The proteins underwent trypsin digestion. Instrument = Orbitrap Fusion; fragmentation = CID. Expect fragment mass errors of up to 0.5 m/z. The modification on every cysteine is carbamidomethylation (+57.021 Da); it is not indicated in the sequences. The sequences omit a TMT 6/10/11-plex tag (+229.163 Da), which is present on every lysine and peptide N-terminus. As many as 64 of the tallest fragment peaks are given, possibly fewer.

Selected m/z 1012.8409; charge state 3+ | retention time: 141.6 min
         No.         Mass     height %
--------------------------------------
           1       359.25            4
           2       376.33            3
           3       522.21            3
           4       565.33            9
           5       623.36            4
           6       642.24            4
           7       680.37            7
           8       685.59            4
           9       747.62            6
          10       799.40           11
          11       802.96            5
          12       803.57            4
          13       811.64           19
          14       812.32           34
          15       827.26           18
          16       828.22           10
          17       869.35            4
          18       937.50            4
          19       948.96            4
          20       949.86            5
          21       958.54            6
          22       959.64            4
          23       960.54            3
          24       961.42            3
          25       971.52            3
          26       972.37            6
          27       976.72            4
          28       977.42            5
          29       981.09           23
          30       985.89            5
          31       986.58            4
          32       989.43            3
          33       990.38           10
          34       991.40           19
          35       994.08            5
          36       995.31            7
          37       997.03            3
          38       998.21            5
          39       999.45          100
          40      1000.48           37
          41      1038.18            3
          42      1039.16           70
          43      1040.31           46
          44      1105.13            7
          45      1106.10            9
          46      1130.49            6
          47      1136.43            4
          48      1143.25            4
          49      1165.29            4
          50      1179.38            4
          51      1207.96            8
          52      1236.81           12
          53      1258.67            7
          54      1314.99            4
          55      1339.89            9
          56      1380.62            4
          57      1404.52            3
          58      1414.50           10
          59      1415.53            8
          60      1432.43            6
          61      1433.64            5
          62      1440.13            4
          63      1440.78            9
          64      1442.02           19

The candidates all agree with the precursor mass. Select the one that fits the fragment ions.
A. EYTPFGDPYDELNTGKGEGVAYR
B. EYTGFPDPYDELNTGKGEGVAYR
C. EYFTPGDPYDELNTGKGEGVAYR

EYTGFPDPYDELNTGKGEGVAYR, candidate B.

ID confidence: very high
Labelled peaks:
| m/z | ion |
|---|---|
| 565.33 | y5 |
| 1380.62 | y11 |
| 812.32 | y13^2+ +EL |
| 869.35 | y14^2+ +D |
| 999.45 | y16^2+ +PY |
| 1339.89 | y22^2+ |
| 359.25 | b1 +E |
| 522.21 | b2 +Y |
| 623.36 | b3 +T |
| 680.37 | b4 +G |
| 827.26 | b5 +F |
| 1039.16 | b7 +PD |
| 1136.43 | b8 +P |
| 1414.50 | b10 +YD |
| 1236.81 | b18^2+ |
| 990.38 | y16-H2O^2+ |
| 799.40 | a5 or y20-H2O^3+ |
| 828.22 | b5 M+1 |
| 1040.31 | b7 M+1 |
| 1415.53 | b10 M+1 |